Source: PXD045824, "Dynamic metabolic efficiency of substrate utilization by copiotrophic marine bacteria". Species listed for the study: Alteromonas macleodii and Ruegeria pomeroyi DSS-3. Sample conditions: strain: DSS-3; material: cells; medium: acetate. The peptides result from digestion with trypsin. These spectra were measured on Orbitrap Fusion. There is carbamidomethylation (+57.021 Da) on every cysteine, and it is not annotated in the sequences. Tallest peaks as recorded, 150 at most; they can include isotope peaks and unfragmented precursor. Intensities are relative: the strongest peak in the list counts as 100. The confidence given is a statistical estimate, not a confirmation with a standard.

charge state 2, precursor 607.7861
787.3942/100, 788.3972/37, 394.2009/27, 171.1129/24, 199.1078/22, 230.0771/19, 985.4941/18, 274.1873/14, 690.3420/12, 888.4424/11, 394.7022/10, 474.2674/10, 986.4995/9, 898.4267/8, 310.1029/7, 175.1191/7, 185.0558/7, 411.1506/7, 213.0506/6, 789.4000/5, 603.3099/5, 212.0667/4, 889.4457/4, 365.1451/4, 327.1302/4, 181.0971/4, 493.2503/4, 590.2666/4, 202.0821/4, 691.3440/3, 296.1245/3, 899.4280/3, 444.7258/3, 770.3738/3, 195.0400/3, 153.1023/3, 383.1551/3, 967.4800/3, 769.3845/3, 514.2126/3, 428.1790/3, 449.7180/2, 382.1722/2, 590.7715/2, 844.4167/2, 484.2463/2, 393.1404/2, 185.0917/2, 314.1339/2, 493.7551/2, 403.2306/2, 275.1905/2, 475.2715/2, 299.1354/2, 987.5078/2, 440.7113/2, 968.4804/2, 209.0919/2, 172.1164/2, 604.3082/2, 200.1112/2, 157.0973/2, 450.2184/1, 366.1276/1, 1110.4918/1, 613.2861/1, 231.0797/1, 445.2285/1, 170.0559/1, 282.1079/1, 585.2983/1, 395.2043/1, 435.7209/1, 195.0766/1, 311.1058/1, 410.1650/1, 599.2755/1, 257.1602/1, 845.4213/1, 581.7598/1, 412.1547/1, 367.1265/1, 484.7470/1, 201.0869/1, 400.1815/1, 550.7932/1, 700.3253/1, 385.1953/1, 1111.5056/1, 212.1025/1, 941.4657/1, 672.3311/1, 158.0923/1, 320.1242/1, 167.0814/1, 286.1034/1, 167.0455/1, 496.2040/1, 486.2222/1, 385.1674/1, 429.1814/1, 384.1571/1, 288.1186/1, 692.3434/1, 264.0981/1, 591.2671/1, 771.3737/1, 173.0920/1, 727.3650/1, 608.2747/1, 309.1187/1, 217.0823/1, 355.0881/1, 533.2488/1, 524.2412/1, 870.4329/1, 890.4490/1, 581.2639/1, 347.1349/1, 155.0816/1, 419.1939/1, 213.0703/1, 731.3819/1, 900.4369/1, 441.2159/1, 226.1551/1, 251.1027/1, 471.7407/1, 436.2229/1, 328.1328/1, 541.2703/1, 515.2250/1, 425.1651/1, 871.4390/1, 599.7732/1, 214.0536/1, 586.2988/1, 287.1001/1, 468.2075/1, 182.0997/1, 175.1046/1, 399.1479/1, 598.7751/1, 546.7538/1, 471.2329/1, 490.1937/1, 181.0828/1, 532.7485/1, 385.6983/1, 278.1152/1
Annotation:
- 157.0973: int. PS-CO
- 158.0923: y1-NH3
- 167.0814: int. PS-H2O
- 171.1129: int. PT-CO
- 172.1164: int. PT-CO 13C
- 173.0920: int. EA-CO
- 175.1191: y1
- 181.0971: int. PT-H2O
- 182.0997: int. PT-H2O 13C
- 185.0917: int. PS
- 199.1078: int. PT
- 200.1112: int. PT 13C
- 201.0869: int. EA
- 202.0821: a2
- 212.0667: b2-H2O
- 212.1025: int. NP
- 213.0506: b2-NH3
- 213.0703: b2-H2O 13C
- 214.0536: b2-NH3 13C
- 217.0823: int. SE
- 230.0771: b2
- 231.0797: b2 13C
- 257.1602: y2-NH3
- 274.1873: y2
- 275.1905: y2 13C
- 288.1186: int. SEA
- 296.1245: int. PSE-H2O
- 299.1354: a3
- 309.1187: b3-H2O
- 310.1029: b3-NH3
- 311.1058: b3-NH3 13C
- 314.1339: int. PSE
- 327.1302: b3
- 328.1328: b3 13C
- 385.1953: y7-H2O++
- 385.6983: y7-H2O++ 13C
- 394.2009: y7++
- 394.7022: y7++ 13C
- 395.2043: y7++ 13C2
- 400.1815: a4
- 403.2306: y3
- 410.1650: b4-H2O
- 411.1506: b4-NH3
- 412.1547: b4-NH3 13C
- 428.1790: b4
- 429.1814: b4 13C
- 435.7209: y8-H2O++
- 436.2229: y8-H2O++ 13C
- 444.7258: y8++
- 445.2285: y8++ 13C
- 474.2674: y4
- 475.2715: y4 13C
- 484.2463: y9-H2O++
- 484.7470: y9-H2O++ 13C
- 493.2503: y9++
- 493.7551: y9++ 13C
- 514.2126: int. PSEAE
- 541.2703: y10-H2O++
- 585.2983: y5-H2O
- 586.2988: y5-H2O 13C
- 598.7751: parent-H2O++
- 599.2755: parent-NH3++
- 599.7732: parent-NH3++ 13C
- 603.3099: y5
- 604.3082: y5 13C
- 613.2861: int. PSEAEV
- 672.3311: y6-H2O
- 690.3420: y6
- 691.3440: y6 13C
- 692.3434: y6 13C2
- 769.3845: y7-H2O
- 770.3738: y7-NH3
- 771.3737: y7-NH3 13C
- 787.3942: y7
- 788.3972: y7 13C
- 789.4000: y7 13C2
- 870.4329: y8-H2O
- 871.4390: y8-H2O 13C
- 888.4424: y8
- 889.4457: y8 13C
- 890.4490: y8 13C2
- 967.4800: y9-H2O
- 968.4804: y9-H2O 13C
- 985.4941: y9
- 986.4995: y9 13C
- 987.5078: y9 13C2
Peptide call: DNPTPSEAEVR (0.99)
Modified residues: none; Elemental formula: C49H79N15O21; Precursor mass error: +0.1 ppm; Share of listed intensity explained: 85%; Bond coverage: 9 of 10; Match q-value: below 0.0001; Source protein: Carbon-monoxide dehydrogenase, small subunit (coxS-1, Q5LT96); Residues: 117-127; Species: Ruegeria pomeroyi